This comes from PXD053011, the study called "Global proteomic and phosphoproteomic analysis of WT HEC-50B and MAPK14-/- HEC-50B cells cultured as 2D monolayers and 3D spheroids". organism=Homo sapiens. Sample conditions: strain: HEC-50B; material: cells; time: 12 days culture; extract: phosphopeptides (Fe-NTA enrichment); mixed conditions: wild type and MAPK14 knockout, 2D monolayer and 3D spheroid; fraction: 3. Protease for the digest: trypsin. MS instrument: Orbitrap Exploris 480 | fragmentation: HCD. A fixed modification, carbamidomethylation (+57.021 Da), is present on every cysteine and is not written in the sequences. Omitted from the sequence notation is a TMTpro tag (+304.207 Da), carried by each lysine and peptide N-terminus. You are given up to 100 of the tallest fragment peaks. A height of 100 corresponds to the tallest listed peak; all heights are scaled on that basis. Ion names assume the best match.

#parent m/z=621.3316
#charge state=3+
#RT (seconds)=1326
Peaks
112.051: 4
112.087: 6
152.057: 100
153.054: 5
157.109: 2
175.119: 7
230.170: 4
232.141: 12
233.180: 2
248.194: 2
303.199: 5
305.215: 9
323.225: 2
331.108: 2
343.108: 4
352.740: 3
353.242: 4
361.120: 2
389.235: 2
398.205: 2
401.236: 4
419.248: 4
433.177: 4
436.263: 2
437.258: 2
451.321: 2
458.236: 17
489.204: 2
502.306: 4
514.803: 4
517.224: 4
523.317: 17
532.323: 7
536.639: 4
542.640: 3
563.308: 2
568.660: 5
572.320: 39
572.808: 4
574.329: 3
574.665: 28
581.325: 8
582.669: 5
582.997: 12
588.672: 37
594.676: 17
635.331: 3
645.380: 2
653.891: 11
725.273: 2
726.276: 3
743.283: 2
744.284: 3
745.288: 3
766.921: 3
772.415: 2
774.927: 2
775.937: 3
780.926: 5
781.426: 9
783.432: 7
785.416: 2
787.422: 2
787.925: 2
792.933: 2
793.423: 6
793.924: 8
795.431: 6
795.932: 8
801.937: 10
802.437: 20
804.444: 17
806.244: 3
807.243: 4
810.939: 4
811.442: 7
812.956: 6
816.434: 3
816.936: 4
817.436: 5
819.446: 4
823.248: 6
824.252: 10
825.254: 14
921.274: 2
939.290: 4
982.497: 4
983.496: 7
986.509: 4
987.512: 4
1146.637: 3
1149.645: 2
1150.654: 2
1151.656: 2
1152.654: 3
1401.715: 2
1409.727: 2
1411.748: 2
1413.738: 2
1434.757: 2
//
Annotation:
* 112.087 = immonium R-NH3
* 157.109 = y1-H2O
* 175.119 = y1
* 232.141 = y2
* 305.215 = whole tag
* 458.236 = y4
* 588.672 = parent-H3PO4^3+
* 635.331 = b3
* 653.891 = b6-H3PO4^2+
Candidate: NSERKT[+79.9663]PEGR (prob. 0.85) or something unlisted (prob. 0.15)
PTMs: phosphorylation on T6
Bond coverage: 4 of 9
From protein: Mitochondrial import receptor subunit TOM70 (TOMM70, O94826)
Residues: 80-89